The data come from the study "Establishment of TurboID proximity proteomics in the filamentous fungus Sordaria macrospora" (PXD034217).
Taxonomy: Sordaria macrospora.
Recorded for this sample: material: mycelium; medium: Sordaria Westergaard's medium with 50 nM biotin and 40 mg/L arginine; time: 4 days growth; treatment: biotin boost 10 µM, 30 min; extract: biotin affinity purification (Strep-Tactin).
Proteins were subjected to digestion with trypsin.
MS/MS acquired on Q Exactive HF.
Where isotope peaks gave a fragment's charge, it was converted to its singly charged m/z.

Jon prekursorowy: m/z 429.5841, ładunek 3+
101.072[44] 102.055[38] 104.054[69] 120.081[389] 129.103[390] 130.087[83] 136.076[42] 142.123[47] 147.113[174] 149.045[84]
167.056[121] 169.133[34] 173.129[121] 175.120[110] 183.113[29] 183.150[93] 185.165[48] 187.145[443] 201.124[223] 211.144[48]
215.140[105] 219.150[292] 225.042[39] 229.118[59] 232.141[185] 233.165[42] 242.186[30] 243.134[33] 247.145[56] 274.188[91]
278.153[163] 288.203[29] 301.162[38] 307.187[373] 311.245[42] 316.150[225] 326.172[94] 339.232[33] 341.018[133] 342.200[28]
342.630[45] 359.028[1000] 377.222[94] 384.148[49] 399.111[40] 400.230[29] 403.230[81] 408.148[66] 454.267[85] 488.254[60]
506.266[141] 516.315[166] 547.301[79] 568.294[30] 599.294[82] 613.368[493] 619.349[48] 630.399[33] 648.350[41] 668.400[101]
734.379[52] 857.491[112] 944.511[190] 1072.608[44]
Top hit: TLKPLDIEVMK [near certain, 99%]
Error: -0.8 ppm | Protein: Septin-type G domain-containing protein (SMACR_02641, A0A8S9A615) | Cleavage: one end was not made by the enzyme
Fragment matches:
101.072[44][unknown] 102.055[38][E immonium] 104.054[69][M immonium] 120.081[389][unknown] 129.103[390][y1-H2O] 130.087[83][y1-NH3] 136.076[42][unknown] 142.123[47][unknown] 147.113[174][y1] 149.045[84][unknown]
167.056[121][unknown] 169.133[34][unknown] 173.129[121][unknown] 175.120[110][unknown] 183.113[29][unknown] 183.150[93][unknown] 185.165[48][unknown] 187.145[443][a2] 201.124[223][unknown] 211.144[48][unknown]
215.140[105][b2] 219.150[292][unknown] 225.042[39][unknown] 229.118[59][unknown] 232.141[185][unknown] 233.165[42][unknown] 242.186[30][unknown] 243.134[33][unknown] 247.145[56][unknown] 274.188[91][unknown]
278.153[163][y2] 288.203[29][unknown] 301.162[38][unknown] 307.187[373][unknown] 311.245[42][unknown] 316.150[225][unknown] 326.172[94][internal PLD] 339.232[33][unknown] 341.018[133][unknown] 342.200[28][internal LDI]
342.630[45][unknown] 359.028[1000][unknown] 377.222[94][y3] 384.148[49][unknown] 399.111[40][unknown] 400.230[29][unknown] 403.230[81][unknown] 408.148[66][unknown] 454.267[85][internal KPLD] 488.254[60][y4-H2O]
506.266[141][y4] 516.315[166][unknown] 547.301[79][unknown] 568.294[30][unknown] 599.294[82][unknown] 613.368[493][unknown] 619.349[48][y5] 630.399[33][unknown] 648.350[41][unknown] 668.400[101][b6]
734.379[52][y6] 857.491[112][unknown] 944.511[190][y8] 1072.608[44][y9]